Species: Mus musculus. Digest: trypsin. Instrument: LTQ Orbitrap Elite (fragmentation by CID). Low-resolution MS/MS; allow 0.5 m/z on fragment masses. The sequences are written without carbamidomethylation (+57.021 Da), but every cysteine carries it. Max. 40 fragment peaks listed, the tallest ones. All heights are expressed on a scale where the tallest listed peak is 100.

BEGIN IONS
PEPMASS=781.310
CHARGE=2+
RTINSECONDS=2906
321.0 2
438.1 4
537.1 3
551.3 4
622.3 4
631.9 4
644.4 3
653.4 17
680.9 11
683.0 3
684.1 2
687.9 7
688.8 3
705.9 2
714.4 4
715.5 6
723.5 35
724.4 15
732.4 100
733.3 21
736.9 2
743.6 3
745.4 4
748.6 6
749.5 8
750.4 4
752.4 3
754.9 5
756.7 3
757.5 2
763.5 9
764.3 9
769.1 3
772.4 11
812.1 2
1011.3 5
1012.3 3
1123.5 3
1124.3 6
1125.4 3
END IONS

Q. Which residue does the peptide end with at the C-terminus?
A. Alanine, A.

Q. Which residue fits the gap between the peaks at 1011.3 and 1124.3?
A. The spacing comes out at 113.0. That corresponds to leucine or isoleucine (L/I), residue mass 113.1.

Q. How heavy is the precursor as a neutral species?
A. The neutral mass is 1560.605 Da, from (m/z − 1.00728) × 2.

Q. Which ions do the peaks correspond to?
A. 732.4 p-98(2+) | 653.4 b12(2+) | 772.4 p-18(2+) | 680.9 y12(2+) | 687.9 b13-98(2+) | 1124.3 y10 | 1011.3 y9 | 631.9 y12-98(2+) | 438.1 b4 | 622.3 b6 | 551.3 b5 | 1012.3 y9 13C | 812.1 y7 | 321.0 b3-18

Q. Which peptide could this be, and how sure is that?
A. SNHVLAQMDHGDS[Phospho]A, 99%

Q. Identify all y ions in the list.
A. y7, y9, y10 and y12.

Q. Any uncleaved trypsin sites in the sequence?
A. Zero.

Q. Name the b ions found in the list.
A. b4, b5, b6 and b12.